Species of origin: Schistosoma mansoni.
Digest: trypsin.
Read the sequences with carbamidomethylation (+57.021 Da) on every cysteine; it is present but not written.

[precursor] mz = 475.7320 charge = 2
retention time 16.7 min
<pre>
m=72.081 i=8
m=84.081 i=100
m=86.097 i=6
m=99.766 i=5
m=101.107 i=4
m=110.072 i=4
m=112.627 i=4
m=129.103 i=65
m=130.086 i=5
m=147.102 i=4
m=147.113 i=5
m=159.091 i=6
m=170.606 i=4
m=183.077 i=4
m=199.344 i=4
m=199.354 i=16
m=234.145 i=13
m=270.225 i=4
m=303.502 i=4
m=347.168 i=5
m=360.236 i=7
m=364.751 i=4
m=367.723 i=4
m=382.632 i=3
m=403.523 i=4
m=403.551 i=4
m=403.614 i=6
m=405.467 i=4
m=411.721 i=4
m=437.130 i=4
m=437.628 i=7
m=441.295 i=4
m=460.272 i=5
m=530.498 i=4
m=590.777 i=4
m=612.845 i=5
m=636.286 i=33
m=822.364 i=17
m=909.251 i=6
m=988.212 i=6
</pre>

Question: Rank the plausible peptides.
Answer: KWGTDESK
How sure: 99%

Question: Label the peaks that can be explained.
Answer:
imm. K-NH3: 84.08
y1-H2O: 129.10
y6: 636.29
y7: 822.36
y2: 234.15
imm. W: 159.09
y1: 147.11
y1-NH3: 130.09
a1: 101.11

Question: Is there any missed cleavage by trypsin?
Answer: Missed sites: 1, after K1.

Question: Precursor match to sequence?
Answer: With a calculated m/z of 475.7325, the error comes to -1.1 ppm.

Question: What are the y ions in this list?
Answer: y1, y2, y6 and y7.

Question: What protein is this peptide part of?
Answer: Annexin (G4VI62), residues 197 to 204.